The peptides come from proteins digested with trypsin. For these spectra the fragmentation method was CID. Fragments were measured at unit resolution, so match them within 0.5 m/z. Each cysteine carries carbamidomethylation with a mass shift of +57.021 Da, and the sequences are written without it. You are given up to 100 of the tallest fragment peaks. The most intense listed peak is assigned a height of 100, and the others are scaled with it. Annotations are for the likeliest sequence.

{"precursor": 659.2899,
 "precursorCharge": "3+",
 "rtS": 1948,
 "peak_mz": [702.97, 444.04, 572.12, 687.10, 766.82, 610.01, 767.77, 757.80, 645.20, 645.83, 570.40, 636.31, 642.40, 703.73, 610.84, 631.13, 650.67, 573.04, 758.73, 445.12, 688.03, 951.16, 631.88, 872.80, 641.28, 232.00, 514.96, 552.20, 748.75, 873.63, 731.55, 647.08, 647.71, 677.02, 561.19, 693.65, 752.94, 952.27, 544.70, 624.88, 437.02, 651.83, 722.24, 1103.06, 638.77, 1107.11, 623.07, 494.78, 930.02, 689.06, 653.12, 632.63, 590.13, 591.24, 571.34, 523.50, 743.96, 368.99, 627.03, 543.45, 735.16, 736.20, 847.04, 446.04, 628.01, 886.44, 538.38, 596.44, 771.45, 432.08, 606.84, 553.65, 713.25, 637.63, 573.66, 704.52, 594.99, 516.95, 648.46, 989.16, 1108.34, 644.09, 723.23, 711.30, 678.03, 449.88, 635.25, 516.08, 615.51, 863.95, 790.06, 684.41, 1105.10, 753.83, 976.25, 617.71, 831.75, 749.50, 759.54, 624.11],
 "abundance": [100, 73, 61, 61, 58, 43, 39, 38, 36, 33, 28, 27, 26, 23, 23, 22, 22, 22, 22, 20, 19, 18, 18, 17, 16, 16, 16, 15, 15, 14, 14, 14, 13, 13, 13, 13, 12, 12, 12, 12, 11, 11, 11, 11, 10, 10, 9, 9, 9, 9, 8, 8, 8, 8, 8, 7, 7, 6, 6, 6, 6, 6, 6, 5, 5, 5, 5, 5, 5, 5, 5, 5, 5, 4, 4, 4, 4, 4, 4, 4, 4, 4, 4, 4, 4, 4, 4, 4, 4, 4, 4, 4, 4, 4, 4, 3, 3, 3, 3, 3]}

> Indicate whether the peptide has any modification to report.
None to report.

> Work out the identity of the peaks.
232.00 y2, 444.04 y4, 572.12 y6, 687.10 y7, 437.02 y8++, 544.70 y11++, 886.44 y17++, 989.16 b9, 552.20 b11++, 645.20 b12++, 702.97 b13++, 731.55 b14++, 766.82 b15++, 872.80 b17++, 636.31 b12-H2O++, 693.65 b13-H2O++, 722.24 b14-H2O++, 757.80 b15-H2O++, 445.12 y4 isotope, 573.04 y6 isotope, 688.03 y7 isotope

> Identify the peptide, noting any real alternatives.
FGQTSHETTGGWDGAPDGR (secure)

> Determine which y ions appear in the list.
y2, y4, y6, y7, y8, y11 and y17.

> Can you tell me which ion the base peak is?
For m/z 702.97, the assignment is b13++: the first 13 residues (FGQTSHETTGGWD), charge 2+.

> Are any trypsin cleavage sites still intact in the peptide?
No missed cleavages.